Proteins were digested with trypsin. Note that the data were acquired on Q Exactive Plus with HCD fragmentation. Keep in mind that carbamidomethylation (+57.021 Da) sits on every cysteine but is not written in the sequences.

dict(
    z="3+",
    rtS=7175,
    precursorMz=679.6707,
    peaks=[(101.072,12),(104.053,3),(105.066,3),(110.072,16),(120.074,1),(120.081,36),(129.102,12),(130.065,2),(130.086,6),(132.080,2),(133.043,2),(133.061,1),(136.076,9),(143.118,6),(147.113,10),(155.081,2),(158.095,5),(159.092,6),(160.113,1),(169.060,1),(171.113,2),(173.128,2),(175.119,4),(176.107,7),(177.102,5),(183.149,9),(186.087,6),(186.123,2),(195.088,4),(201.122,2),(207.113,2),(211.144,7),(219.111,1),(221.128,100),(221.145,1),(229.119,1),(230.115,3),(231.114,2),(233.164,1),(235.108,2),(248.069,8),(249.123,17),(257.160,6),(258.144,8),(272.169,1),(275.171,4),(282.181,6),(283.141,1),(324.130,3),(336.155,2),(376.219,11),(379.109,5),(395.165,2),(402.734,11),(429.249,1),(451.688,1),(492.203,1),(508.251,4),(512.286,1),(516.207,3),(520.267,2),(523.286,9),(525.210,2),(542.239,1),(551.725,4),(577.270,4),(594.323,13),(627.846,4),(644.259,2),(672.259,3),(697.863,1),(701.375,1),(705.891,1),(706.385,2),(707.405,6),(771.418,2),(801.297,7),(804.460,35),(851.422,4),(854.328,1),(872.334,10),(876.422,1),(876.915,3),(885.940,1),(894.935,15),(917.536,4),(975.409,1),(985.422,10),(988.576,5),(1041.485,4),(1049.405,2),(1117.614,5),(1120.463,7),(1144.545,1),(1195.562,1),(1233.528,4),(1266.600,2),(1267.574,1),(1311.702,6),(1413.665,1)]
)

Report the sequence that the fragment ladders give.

Neutral precursor mass: 2035.990 Da, from m/z 679.6707 at charge 3+.

y ions read from the C-terminal end; the starting point is water plus a proton (19.018):
y1 147.113: +128.095 = K
y2 275.171: +128.058 = Q
y3 376.219: +101.048 = T
y4 523.286: +147.067 = F
y5 594.323: +71.037 = A
y6 707.405: +113.082 = L/I
y7 804.460: +97.055 = P
y8 917.536: +113.076 = L/I
y9 988.576: +71.040 = A
y10 1117.614: +129.038 = E
y12 1311.702: +194.088 = possibly G + H, or P + P (order not shown)
Beyond the last y ion, up to the whole peptide (MH+): 725.30 = an unassigned stretch

The b ladder begins at 1.007 (a proton) and is read from the N-terminus:
b2 249.123: +248.116 = possibly F + T (order not shown)
b3 336.155: +87.032 = S
b? 1049.405: +713.250 = an unassigned stretch
b? 1233.528: +184.123 = possibly A + L/I (order not shown)

Between the cleavages of b 336.155 and y 1311.702, by the precursor mass: 390.15 = an unassigned stretch

These steps get as far as <gap 248.116>S<gap 390.15><gap 194.088>EALPLAFTQK, leaving the gaps open. L = Leu or Ile.

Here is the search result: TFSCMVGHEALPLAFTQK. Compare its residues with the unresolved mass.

TF accounts for the 248.116 gap (calc. 248.116).
C[Carbamidomethyl]MV accounts for the 390.15 gap (calc. 390.140).
GH accounts for the 194.088 gap (calc. 194.080).
Peptide mass: 2035.986 Da (calculated).

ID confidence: high
Peak identities:
* 147.113 = y1 +K
* 275.171 = y2 +Q
* 376.219 = y3 +T
* 523.286 = y4 +F
* 594.323 = y5 +A
* 707.405 = y6 +L
* 804.460 = y7 +P
* 402.734 = y7²⁺
* 917.536 = y8 +L
* 988.576 = y9 +A
* 1117.614 = y10 +E
* 627.846 = y11²⁺ +H
* 1311.702 = y12 +G
* 705.891 = y13²⁺ +V
* 771.418 = y14²⁺ +M
* 851.422 = y15²⁺ +C
* 894.935 = y16²⁺ +S
* 249.123 = b2 +TF
* 336.155 = b3 +S
* 1049.405 = b9
* 525.210 = b9²⁺
* 1120.463 = b10 +A
* 1233.528 = b11 +L
* 129.102 = y1-H2O
* 130.086 = y1-NH3
* 257.160 = y2-H2O
* 258.144 = y2-NH3
* 885.940 = y16-H2O²⁺
* 231.114 = b2-H2O
* 451.688 = b8-H2O²⁺
* 516.207 = b9-H2O²⁺
* 551.725 = b10-H2O²⁺
* 221.128 = a2
* 183.149 = int(LP-CO)
* 195.088 = int(GH)
* 207.113 = int(FS-CO)
* 211.144 = int(LP)
* 219.111 = int(AF)
* 230.115 = int(TQ)
* 235.108 = int(FS)
* 248.069 = int(SC)
* 282.181 = int(ALP)
* 324.130 = int(GHE)
* 379.109 = int(SCM)
* 395.165 = int(GHEA)
* 429.249 = int(PLAF)
* 101.072 = immonium Q
* 104.053 = immonium M
* 110.072 = immonium H
* 120.081 = immonium F
* 133.043 = immonium C(cam)